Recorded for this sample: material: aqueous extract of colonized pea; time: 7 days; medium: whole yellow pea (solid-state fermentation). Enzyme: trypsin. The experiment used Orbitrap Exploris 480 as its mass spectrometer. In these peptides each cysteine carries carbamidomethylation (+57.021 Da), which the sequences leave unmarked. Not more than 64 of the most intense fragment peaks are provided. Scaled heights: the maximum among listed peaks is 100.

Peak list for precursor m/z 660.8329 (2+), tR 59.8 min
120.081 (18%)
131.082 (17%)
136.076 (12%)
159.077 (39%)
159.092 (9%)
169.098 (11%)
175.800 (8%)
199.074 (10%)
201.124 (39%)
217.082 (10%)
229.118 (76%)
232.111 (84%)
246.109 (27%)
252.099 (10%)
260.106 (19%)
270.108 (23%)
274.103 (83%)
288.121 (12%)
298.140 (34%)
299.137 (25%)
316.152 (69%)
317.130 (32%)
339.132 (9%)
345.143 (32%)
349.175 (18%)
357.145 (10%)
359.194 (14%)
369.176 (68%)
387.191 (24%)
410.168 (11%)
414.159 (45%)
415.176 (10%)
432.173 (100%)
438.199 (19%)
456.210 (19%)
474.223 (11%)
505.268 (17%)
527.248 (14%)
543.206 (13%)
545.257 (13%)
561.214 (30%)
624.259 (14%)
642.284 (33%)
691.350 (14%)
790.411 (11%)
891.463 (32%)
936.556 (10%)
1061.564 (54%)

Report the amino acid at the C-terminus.
K, lysine.

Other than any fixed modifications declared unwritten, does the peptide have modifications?
No, nothing to report.

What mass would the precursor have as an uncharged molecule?
Multiplying (m/z − 1.00728) by 2 gives a neutral mass of 1319.651 Da.

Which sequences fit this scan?
- CVGITVWGVSDK 0.99

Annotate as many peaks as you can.
159.092 [imm(W)]; 232.111 [a2]; 260.106 [b2]; 317.130 [b3]; 349.175 [y3]; 387.191 [y7-NH3++]; 505.268 [y5]; 691.350 [y6]; 790.411 [y7]; 891.463 [y8]; 1061.564 [y10]

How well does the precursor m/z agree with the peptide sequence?
Computed m/z 660.8345, giving -2.4 ppm error.

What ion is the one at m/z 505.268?
m/z 505.268 represents y5, namely the last 5 residues (GVSDK), charge 1+.

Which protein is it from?
Endo-1,4-beta-xylanase F1 (xynF1, O94163, Aspergillus oryzae), residues 287 to 298; number of other genes with the same peptide: 1.